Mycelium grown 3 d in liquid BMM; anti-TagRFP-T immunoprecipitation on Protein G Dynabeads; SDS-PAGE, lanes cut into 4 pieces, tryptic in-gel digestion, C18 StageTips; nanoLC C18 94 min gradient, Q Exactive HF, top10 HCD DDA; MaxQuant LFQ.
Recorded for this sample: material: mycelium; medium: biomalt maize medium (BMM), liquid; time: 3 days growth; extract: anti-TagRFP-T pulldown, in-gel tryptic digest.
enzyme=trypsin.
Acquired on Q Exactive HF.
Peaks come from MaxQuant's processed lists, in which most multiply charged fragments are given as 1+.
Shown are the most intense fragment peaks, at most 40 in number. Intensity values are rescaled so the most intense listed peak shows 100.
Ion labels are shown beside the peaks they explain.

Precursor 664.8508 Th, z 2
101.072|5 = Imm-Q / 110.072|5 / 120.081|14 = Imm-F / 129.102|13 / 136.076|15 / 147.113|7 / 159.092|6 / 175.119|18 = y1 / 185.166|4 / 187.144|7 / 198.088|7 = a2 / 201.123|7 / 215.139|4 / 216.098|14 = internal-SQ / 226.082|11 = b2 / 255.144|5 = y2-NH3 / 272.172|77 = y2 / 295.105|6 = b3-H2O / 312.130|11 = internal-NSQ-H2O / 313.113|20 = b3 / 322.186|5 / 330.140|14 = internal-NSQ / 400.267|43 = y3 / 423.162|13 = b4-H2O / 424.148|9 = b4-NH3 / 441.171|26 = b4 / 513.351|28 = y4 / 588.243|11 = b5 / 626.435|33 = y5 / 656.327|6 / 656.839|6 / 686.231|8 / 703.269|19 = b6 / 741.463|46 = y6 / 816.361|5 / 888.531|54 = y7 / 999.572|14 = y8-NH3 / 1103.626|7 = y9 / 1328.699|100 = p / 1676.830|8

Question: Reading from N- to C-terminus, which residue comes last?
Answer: R = arginine.

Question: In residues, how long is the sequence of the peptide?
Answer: The peptide is 11 residues long.

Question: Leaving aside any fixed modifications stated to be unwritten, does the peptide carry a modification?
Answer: Yes, it carries cyclisation to pyroglutamate on the N-terminus.

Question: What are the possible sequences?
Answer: [-17.0265]-QNSQFDLLKPR
Match probability: 0.99

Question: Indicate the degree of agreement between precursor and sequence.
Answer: Calculated m/z 664.8515 implies an error of -1.1 ppm.

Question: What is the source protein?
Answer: Eukaryotic translation initiation factor 3 subunit M (SMACR_00633, A0A8S8ZYU7), residues 135 to 145.

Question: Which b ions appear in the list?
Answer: b2, b3, b4, b5 and b6.